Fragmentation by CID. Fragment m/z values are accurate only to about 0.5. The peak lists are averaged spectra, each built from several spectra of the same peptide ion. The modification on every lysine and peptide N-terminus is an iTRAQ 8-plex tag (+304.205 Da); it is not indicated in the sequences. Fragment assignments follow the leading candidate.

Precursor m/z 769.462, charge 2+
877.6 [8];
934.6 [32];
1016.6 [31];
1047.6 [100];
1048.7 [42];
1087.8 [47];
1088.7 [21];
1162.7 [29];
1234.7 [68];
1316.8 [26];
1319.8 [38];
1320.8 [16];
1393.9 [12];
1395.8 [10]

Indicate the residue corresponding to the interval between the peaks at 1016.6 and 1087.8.
That is a gap of 71.2, so it matches alanine (A) (residue mass 71.0).

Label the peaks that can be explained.
877.6 is y6, 934.6 is y7, 1016.6 is b8, 1047.6 is y8, 1048.7 is y8 13C, 1087.8 is b9, 1088.7 is b9 13C, 1162.7 is y9

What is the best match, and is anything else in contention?
ADLGNVAAAK (99%)